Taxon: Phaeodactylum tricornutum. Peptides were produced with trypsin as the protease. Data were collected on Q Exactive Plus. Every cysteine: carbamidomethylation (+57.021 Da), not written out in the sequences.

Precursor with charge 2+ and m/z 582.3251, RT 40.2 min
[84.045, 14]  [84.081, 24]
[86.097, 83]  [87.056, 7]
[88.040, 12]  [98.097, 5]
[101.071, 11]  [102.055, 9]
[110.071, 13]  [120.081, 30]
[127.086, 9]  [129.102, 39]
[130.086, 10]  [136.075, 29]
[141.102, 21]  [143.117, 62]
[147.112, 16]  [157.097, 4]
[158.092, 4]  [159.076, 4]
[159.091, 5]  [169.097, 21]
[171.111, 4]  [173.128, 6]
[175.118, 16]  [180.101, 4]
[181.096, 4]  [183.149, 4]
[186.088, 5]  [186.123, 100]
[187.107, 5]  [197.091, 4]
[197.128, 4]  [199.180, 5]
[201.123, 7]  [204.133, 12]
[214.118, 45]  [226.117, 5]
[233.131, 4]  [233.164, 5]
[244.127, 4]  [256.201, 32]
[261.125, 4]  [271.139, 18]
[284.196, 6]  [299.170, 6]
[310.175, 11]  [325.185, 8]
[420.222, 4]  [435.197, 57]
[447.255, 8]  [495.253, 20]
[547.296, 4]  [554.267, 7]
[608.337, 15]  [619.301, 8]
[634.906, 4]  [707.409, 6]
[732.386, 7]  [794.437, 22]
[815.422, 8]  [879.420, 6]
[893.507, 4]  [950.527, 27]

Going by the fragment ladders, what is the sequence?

Precursor m/z = 582.3251, charge = 2+, neutral mass = 1162.636 Da.

The y-ion series, read from the C-terminus, with a start of 19.018 (water plus a proton):
y1 147.112: +128.094 = K
y2 310.175: +163.063 = Y
y4 495.253: +185.078 = a gap, perhaps A + N, or G + Q
y5 608.337: +113.084 = L/I
y6 707.409: +99.072 = V
y7 794.437: +87.028 = S
y8 893.507: +99.070 = V
y9 950.527: +57.020 = G
From the last y ion to the intact peptide (MH+): 213.12 = a gap, perhaps G + R, or N + V

The b series is read from the N-terminus and starts from a proton (1.007):
b2 214.118: +213.111 = a gap, perhaps G + R, or N + V
b3 271.139: +57.021 = G

That gives [213.111]GVSVL[185.078]YK; these steps do not settle the rest. Any L could be I.

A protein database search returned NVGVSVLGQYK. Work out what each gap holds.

- NV: calculated 213.111, observed 213.111
- GQ: calculated 185.080, observed 185.078
Its calculated mass is 1162.635 Da, and the precursor gives 1162.636.

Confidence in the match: 99%
Assignments: imm. Q-NH3 = 84.045, imm. K-NH3 = 84.081, imm. L/I = 86.097, a1 = 87.056, imm. Q = 101.071, y1-H2O = 129.102, y1-NH3 = 130.086, imm. Y = 136.075, internal LG-CO = 143.117, y1 = 147.112, internal VG = 157.097, internal GQ-CO = 158.092, internal VS-H2O = 169.097, internal LG = 171.111, internal GQ = 186.088, a2 = 186.123, internal VS = 187.107, b2-NH3 = 197.091, b2 = 214.118, internal GVS-H2O = 226.117, internal GVS = 244.127, b3 = 271.139, internal LGQ = 299.170, y2 = 310.175, y3-H2O = 420.222, y8^2 = 447.255, y4 = 495.253, y5 = 608.337, y6 = 707.409, y7 = 794.437, y8 = 893.507, y9 = 950.527